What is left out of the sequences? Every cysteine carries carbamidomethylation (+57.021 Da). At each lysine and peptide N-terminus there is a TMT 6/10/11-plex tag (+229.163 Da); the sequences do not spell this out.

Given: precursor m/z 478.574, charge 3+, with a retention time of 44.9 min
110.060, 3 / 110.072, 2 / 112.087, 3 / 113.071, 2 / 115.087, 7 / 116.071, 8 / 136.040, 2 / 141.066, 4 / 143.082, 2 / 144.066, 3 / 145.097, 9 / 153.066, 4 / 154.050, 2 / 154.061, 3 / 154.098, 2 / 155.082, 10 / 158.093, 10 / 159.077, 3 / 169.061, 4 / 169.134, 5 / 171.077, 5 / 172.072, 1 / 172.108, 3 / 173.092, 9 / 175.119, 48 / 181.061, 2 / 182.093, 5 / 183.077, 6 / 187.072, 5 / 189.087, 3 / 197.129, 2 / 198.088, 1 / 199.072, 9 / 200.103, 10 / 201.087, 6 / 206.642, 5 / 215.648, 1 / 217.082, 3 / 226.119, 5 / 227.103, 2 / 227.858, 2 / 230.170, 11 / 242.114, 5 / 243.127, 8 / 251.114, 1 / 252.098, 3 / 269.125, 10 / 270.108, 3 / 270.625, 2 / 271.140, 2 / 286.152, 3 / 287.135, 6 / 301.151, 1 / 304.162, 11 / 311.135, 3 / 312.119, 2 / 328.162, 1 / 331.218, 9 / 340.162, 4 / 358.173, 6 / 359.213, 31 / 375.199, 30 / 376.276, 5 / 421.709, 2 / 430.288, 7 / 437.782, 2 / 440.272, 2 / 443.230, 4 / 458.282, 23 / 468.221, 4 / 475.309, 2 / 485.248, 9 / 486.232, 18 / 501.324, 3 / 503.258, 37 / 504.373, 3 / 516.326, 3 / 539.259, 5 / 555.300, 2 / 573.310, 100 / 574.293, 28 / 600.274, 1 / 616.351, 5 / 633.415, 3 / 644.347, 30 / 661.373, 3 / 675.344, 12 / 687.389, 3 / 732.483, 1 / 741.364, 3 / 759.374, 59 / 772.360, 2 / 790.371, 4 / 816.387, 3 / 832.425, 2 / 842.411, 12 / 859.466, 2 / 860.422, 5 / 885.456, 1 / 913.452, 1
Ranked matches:
1. EVDADTAQAER: high, 99%
Calculated mass: 1432.6997 Da; Cleavages seen: 10 of 10; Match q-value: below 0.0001; Organism: Drosophila melanogaster; Stretches of unproven order: none
Interpreted peaks: 175.12 [y1 +R], 304.16 [y2 +E], 375.20 [y3 +A], 503.26 [y4 +Q], 574.29 [y5 +A], 675.34 [y6 +T], 790.37 [y7 +D], 359.21 [b1 +E], 458.28 [b2 +V], 573.31 [b3 +D], 644.35 [b4 +A], 759.37 [b5 +D], 860.42 [b6 +T], 158.09 [y1-17], 286.15 [y2-18], 287.14 [y2-17], 358.17 [y3-17], 485.25 [y4-18], 486.23 [y4-17], 243.13 [y4-18(2+)], 772.36 [y7-18], 440.27 [b2-18], 555.30 [b3-18], 741.36 [b5-18], 842.41 [b6-18], 913.45 [b7-18], 331.22 [a1], 430.29 [a2], 616.35 [a4], 832.43 [a6], 145.10 [internal-TA-28], 155.08 [internal-TA-18], 159.08 [internal-DA-28], 172.11 [internal-AQ-28], 173.09 [internal-TA], 183.08 [internal-AE-18], 187.07 [internal-DA], 189.09 [internal-DT-28], 199.07 [internal-DT-18], 200.10 [internal-AQ], 201.09 [internal-AE], 217.08 [internal-DT], 271.14 [internal-AQA], 301.15 [internal-TAQ], 112.09 [imm R-17], 230.17 [intact tag]

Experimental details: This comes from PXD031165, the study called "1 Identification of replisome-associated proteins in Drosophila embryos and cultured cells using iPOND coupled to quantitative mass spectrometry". Derived from Drosophila melanogaster. Digest: trypsin. These are HCD spectra.